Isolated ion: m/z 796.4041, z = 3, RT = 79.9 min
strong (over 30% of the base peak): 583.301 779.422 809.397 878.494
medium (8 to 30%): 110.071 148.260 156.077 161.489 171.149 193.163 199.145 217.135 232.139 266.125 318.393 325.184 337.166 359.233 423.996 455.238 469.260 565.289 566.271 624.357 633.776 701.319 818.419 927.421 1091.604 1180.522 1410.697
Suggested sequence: QHAFVPEPFDGANVVPNLWLH [0.90]
Molecular formula: C113H159N29O29
Bonds covered: 9 of 20
Protein's organism: Homo sapiens
Neutral mass: 2386.190 Da
Peptide ends: one end was not made by the enzyme
Residues the ladder does not order: Q1-H2, F4-V5, P6-E7, P8-A12, N13-V14, P16-L18, W19-L20
Assignments:
  110.071 H immonium
  156.077 y1
  171.149 int VV-CO
  199.145 int VV
  266.125 b2
  337.166 b3
  455.238 y3
  565.289 b5-H2O
  566.271 b5-NH3
  583.301 b5
  624.357 int PNLWL
  779.422 y6
  809.397 b7
  878.494 y7
  1091.604 y9

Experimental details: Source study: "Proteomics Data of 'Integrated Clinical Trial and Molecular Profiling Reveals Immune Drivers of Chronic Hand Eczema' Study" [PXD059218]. The sample was prepared from Homo sapiens. Sample conditions: material: skin. The proteins were cleaved with trypsin. The mass spectrometer used was Orbitrap Exploris 480, with HCD as the fragmentation method.